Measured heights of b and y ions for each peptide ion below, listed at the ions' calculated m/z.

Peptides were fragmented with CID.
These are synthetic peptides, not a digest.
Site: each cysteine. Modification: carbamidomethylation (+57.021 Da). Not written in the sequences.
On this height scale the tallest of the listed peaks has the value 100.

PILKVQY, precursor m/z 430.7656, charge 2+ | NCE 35
    182.081  13 y1
    211.144  25 b2
    269.155  1 y4^2+
    310.140  2 y2
    324.228  5 b3
    325.697  4 y5^2+
    340.229  5 b6^2+
    409.208  3 y3
    452.323  4 b4
    537.303  10 y4
    551.392  3 b5
    650.387  100 y5
    679.450  15 b6
    763.471  13 y6

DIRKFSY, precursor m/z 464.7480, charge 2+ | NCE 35
    182.081  12 y1
    269.113  8 y2
    330.695  2 b5^2+
    350.692  3 y5^2+
    374.211  7 b6^2+
    385.219  2 b3
    407.235  100 y6^2+
    513.314  3 b4
    544.277  1 y4
    660.383  5 b5
    700.378  2 y5
    747.415  5 b6

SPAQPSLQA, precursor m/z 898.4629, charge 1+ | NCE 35
    331.198  2 y3
    384.188  8 b4
    481.241  2 b5
    515.282  100 y5
    568.273  3 b6
    643.341  10 y6
    681.357  36 b7
    714.378  4 y7
    809.415  46 b8
    811.431  1 y8